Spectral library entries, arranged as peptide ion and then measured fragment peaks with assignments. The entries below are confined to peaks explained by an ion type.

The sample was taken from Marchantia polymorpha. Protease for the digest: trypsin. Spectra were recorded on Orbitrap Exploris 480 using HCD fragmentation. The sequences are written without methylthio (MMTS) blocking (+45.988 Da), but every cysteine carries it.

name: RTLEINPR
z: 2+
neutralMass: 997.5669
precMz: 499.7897
x: [842.471, 825.452, 824.462, 741.424, 727.408, 710.382, 709.399, 699.412, 628.340, 613.366, 596.341, 585.372, 491.277, 490.784, 483.256, 482.272, 386.213, 371.240, 369.187, 272.171, 255.145, 241.129, 175.119, 158.092, 157.108]
h: [465, 49, 108, 222, 495, 153, 36, 121, 98, 166, 33, 61, 1000, 221, 87, 102, 30, 31, 94, 170, 468, 51, 293, 118, 175]
label: ["y7", "y7-NH3", "b7", "y6", "b6", "b6-NH3", "b6-H2O", "a6", "y5", "b5", "b5-NH3", "a5", "parent-NH3 2+", "parent-H2O 2+", "b4-NH3", "b4-H2O", "y3", "b3", "y3-NH3", "y2", "y2-NH3", "b2-NH3", "y1", "y1-NH3", "y1-H2O"]
Probability: 99%

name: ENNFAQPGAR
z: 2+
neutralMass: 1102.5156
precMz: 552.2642
x: [860.436, 843.413, 746.393, 599.325, 528.288, 511.261, 487.192, 400.230, 383.203, 358.135, 341.106, 340.125, 333.155, 303.177, 262.118, 244.093, 234.123, 229.093, 227.066, 226.082, 216.098, 175.119, 155.081, 120.081]
h: [286, 38, 332, 831, 320, 107, 104, 1000, 212, 97, 60, 314, 31, 43, 30, 180, 85, 37, 46, 210, 45, 139, 35, 140]
label: ["y8", "y8-NH3", "y7", "y6", "y5", "y5-NH3", "b4-H2O", "y4", "y4-NH3", "b3", "b3-NH3", "b3-H2O", "internal NFA", "y3", "internal NF", "b2", "internal NF-CO", "internal NN", "b2-NH3", "b2-H2O", "a2", "y1", "internal PG", "imm(F)"]
Probability: 99%

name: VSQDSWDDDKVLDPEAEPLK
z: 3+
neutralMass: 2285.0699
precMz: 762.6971
x: [1468.752, 1176.485, 1110.606, 1094.007, 1050.495, 1041.979, 1011.537, 986.461, 928.949, 898.451, 885.435, 792.395, 783.424, 686.374, 668.364, 557.329, 486.291, 468.284, 427.181, 392.217, 357.249, 331.124, 298.138, 297.155, 260.197, 244.129, 244.092, 227.102, 216.098, 211.144, 187.108, 183.149, 159.113, 159.092, 147.113, 130.086, 129.102]
h: [67, 49, 164, 163, 52, 79, 454, 185, 168, 283, 121, 101, 1000, 71, 51, 180, 84, 68, 74, 101, 688, 124, 50, 99, 67, 67, 73, 125, 145, 71, 148, 105, 263, 100, 194, 70, 286]
label: ["y13", "b10", "y10", "y19 2+", "y18 2+", "y18-NH3 2+", "y9", "y17 2+", "y16 2+", "y8", "y15 2+", "y14 2+", "y7", "y6", "y6-H2O", "y5", "y4", "y4-H2O", "internal PEAE", "y7 2+", "y3", "internal SQD", "b3-NH3", "b3-H2O", "y2", "internal DK", "internal QD", "internal PE", "internal SQ", "internal PL", "b2", "internal PL-CO", "a2", "imm(W)", "y1", "y1-NH3", "y1-H2O"]
Probability: 99%

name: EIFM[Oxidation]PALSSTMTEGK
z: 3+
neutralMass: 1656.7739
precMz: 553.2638
x: [1121.555, 953.460, 840.376, 753.345, 705.329, 666.310, 565.264, 537.237, 519.226, 463.200, 434.223, 390.203, 372.191, 369.214, 333.176, 316.132, 315.166, 282.181, 243.133, 225.124, 215.139, 204.134, 147.112, 129.102, 120.081]
h: [92, 247, 425, 252, 89, 233, 290, 384, 509, 140, 465, 145, 485, 104, 157, 97, 189, 135, 117, 177, 526, 405, 142, 257, 1000]
label: ["y11", "y9", "y8", "y7", "b6", "y6", "y5", "b4", "b4-H2O", "internal FM[Oxidation]PA", "y4", "b3", "b3-H2O", "internal PALS", "y3", "internal M[Oxidation]PA", "y3-H2O", "internal PAL", "b2", "b2-H2O", "a2", "y2", "y1", "y1-H2O", "imm(F)"]
Probability: 99%